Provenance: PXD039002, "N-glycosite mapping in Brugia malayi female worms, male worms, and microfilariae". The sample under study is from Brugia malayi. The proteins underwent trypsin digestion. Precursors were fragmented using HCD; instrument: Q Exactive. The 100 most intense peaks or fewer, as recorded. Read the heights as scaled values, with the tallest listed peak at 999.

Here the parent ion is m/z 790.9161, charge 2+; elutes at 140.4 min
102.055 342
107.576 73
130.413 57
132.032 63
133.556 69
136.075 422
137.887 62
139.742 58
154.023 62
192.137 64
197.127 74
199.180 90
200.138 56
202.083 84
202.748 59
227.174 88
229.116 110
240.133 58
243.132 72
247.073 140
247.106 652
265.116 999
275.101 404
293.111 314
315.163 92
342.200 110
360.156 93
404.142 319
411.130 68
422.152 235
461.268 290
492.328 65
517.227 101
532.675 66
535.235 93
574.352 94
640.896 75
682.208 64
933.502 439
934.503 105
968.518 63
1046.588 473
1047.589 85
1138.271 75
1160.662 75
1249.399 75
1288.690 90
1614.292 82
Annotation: y4 at 461.268 | y5 at 574.352 | y8 at 933.502 | y9 at 1046.588 | b2 at 293.111 | b3 at 422.152 | b4 at 535.235 | b2-H2O at 275.101 | b3-H2O at 404.142 | b4-H2O at 517.227 | a1 at 102.055 | a2 at 265.116 | internal-II-CO at 199.180 | internal-SN at 202.083 | internal-II at 227.174 | internal-ID at 229.116 | internal-EI at 243.132 | internal-DM at 247.073 | internal-LSN at 315.163 | internal-IID at 342.200 | internal-IDM at 360.156 | imm(Y) at 136.075 | y8+i at 934.503 | y9+i at 1047.589
Suggested sequence: EYEIIDMLLSNLK
Probability: 99%
Modifications: none | Molecular formula: C71H117N15O23S | Theoretical neutral mass: 1579.8167 Da | Mass error: +0.6 ppm | Share of listed intensity explained: 72% | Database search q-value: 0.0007 | Protein's organism: Brugia malayi | Observed mass: 1579.818 Da | Stretches of unproven order: E1-Y2, D6-L8, S10-K13